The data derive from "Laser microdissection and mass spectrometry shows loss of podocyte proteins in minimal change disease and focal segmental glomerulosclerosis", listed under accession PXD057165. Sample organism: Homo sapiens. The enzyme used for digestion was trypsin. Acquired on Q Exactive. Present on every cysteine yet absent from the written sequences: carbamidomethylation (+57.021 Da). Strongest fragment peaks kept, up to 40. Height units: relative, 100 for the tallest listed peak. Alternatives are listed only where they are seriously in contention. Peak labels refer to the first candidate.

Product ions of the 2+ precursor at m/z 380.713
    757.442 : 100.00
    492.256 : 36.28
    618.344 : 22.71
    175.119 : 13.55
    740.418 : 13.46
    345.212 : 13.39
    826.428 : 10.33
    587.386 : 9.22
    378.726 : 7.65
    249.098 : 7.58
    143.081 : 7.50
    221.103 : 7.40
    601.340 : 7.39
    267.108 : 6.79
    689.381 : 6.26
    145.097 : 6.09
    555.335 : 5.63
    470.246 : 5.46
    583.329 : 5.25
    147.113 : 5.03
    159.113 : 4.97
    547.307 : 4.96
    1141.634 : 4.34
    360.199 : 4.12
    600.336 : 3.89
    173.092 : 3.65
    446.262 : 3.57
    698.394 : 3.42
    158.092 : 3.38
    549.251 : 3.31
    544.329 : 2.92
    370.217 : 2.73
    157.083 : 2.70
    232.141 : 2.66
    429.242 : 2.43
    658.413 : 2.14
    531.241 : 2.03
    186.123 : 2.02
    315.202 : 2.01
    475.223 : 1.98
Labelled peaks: 147.113 [y(1) +K]; 345.212 [y(3) +PT]; 446.262 [y(4) +T]; 547.307 [y(5) +T]; 618.344 [y(6) +A]; 689.381 [y(7) +A]; 143.081 [b(2) +AA]; 600.336 [y(6)-H2O]; 186.123 [a(3)]
Interpretation: AAATTPTK - 99%
Theoretical neutral mass: 759.4127 Da
Bonds covered: 6 of 7
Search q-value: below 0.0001
From protein: Synaptopodin (SYNPO, Q8N3V7)
Location: 457-464
Organism: Homo sapiens
Precursor neutral mass: 759.411 Da
Order not fixed by the main ion series: P6-T7